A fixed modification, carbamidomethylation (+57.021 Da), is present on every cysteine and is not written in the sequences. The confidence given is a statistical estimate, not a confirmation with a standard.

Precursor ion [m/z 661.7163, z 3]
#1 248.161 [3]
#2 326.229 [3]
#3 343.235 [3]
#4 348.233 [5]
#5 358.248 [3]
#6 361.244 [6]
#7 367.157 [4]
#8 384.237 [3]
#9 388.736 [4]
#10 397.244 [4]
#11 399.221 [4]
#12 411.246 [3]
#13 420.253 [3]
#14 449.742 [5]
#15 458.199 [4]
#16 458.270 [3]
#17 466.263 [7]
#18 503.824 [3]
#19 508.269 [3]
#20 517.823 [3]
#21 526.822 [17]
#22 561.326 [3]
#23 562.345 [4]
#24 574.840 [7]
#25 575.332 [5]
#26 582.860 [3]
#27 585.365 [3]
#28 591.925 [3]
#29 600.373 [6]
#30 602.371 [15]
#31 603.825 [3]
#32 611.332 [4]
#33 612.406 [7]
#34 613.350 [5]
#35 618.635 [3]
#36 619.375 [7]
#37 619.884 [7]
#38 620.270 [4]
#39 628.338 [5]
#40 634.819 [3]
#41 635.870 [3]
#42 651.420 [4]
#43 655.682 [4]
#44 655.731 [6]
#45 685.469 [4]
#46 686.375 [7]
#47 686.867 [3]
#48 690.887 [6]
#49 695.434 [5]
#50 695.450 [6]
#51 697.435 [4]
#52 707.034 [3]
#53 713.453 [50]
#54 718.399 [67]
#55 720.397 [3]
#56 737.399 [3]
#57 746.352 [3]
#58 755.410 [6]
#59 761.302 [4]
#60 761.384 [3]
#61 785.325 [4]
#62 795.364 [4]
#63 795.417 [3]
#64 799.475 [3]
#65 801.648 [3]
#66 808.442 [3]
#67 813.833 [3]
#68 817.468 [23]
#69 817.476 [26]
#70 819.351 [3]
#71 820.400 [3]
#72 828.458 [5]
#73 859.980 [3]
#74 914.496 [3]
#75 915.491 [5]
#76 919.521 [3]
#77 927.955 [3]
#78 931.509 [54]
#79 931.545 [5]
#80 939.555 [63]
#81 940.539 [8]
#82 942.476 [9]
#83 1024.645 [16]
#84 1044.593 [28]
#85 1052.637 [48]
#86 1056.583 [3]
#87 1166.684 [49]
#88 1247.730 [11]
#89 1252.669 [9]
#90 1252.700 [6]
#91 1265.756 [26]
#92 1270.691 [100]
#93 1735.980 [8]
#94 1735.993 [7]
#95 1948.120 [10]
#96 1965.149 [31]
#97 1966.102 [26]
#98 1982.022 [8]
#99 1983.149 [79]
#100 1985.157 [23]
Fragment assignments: 1270.691 [y11], 1983.149 [parent], 718.399 [y6], 939.555 [b8], 931.509 [y8], 713.453 [b6], 1166.684 [b10], 1052.637 [b9], 1044.593 [y9], 1265.756 [b11], 817.468 [y7], 526.822 [b9(2+)], 1024.645 [a9], 1247.730 [b11-18], 1252.669 [y11-18], 1735.980 [b15], 574.840 [b10-18(2+)], 612.406 [b5], 686.375 [y12(2+)], 466.263 [y8(2+)], 695.450 [b6-18], 361.244 [y3], 690.887 [b12(2+)], 755.410 [b13(2+)], 348.233 [b6-18(2+)], 575.332 [b10-17(2+)], 397.244 [b7-17(2+)], 343.235 [y3-18], 517.823 [b9-18(2+)], 914.496 [y8-17], 248.161 [y2], 859.980 [b15-17(2+)], 919.521 [y16-17(2+)], 585.365 [y5-18]
Candidates:
#1 KKIELTPEINVDEILTK | 0.99
Modified residues: none; Calculated monoisotopic mass: 1982.1300 Da; Precursor error: -1.5 ppm; Explained intensity: 66%; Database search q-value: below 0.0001; Protein: Phosphoglucosamine mutase (glmM, A0A3M7TDI4); Taxon: Chryseobacterium nematophagum; Neutral mass: 1982.127 Da; Order not fixed by the main ion series: K1-L5, P7-E8, T16-K17

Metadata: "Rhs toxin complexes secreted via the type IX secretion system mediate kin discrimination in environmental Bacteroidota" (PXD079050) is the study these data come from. Sample species: Chryseobacterium nematophagum. Sample conditions: material: culture supernatant (secreted proteins); time: overnight culture; extract: TCA precipitation. Peptides were generated by digestion with trypsin. The spectra were recorded on timsTOF HT.